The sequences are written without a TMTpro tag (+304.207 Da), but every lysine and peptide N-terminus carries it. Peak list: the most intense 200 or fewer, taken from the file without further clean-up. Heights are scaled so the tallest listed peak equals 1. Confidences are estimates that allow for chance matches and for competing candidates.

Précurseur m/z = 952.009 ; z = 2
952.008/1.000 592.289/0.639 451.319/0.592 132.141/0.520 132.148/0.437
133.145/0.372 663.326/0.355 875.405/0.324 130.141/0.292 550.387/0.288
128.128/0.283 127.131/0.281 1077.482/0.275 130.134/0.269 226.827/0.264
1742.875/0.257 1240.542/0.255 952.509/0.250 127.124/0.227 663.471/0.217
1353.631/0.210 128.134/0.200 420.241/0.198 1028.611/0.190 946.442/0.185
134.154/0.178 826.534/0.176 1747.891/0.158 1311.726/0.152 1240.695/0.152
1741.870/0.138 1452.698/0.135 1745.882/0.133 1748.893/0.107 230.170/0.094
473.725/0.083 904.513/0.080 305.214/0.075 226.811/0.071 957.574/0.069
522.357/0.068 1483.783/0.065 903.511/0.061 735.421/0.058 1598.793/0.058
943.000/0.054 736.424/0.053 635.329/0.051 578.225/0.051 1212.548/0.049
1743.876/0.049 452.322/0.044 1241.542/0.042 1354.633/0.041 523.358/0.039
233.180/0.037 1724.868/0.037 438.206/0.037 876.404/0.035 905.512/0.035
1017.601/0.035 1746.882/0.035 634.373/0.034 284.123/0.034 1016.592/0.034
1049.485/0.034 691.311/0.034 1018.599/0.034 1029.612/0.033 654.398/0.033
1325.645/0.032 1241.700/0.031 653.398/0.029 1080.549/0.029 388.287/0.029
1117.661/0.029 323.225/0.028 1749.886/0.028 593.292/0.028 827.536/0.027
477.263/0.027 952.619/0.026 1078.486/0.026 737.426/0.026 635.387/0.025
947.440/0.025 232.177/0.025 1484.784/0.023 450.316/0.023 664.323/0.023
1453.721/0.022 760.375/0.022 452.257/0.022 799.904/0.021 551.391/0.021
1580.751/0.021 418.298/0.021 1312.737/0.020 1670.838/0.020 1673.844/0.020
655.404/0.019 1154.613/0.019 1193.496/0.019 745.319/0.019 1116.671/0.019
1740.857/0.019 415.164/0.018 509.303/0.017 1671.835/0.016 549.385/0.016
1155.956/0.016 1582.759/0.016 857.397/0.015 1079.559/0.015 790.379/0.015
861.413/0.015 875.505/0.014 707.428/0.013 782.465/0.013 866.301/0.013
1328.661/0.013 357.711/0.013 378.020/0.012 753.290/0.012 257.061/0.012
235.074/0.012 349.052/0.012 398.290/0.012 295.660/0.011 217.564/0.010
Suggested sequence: DGDAPDAMYIVK
Confidence: 99%
Modifications: only the fixed ones; Chemical formula: C72[13C]14H137N15[15N]4O26S; Theoretical neutral mass: 1902.0054 Da; Explained intensity: 76%; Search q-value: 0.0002; From protein: Cyclic nucleotide-binding domain-containing protein (Bd2098, Q6MLB6); Location: 16-27
Marked peaks: 127.124 tag reporter, 127.131 tag reporter, 128.128 tag reporter, 128.134 tag reporter, 130.134 tag reporter, 130.141 tag reporter, 132.141 tag reporter, 132.148 tag reporter, 133.145 tag reporter, 134.154 tag reporter, 284.123 int(DAP), 305.214 cleaved tag, 415.164 int(PDAM), 420.241 b1, 451.319 y1, 452.322 y1 M+1, 477.263 b2, 550.387 y2, 551.391 y2 M+1, 578.225 int(PDAMY), 592.289 b3, 593.292 b3 M+1, 635.329 a4, 663.326 b4, 663.471 y3, 664.323 b4 M+1, 691.311 int(PDAMYI), 760.375 b5, 826.534 y4, 827.536 y4 M+1, 857.397 b6-H2O, 875.405 b6, 876.404 b6 M+1, 943.000 parent-H2O++, 946.442 b7, 947.440 b7 M+1, 952.008 parent++, 952.509 parent++ M+1, 957.574 y5, 1028.611 y6, 1029.612 y6 M+1, 1049.485 a8, 1077.482 b8, 1078.486 b8 M+1, 1212.548 a9, 1240.542 b9, 1240.695 y8, 1241.542 b9 M+1, 1241.700 y8 M+1, 1311.726 y9, 1312.737 y9 M+1, 1353.631 b10, 1354.633 b10 M+1, 1452.698 b11, 1483.783 y11, 1484.784 y11 M+1
Looks chimeric with: LTDTPAIVSTDADEM(+15.99)STQMAK, 3+, precursor 950.49. Ions: 522.357 y2, 634.373 b3, 653.398 y3, 735.421 b4, 903.511 b6, 1016.592 b7

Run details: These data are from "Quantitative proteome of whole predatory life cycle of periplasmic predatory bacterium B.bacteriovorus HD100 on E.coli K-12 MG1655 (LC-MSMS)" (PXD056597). Sample: Bdellovibrio bacteriovorus HD100. Sample conditions: strain: HD100 and K-12 MG1655; material: cell pellet; genotype: wild type; medium: Ca/HEPES buffer. Proteins were subjected to digestion with trypsin. Measured on Orbitrap Fusion Lumos.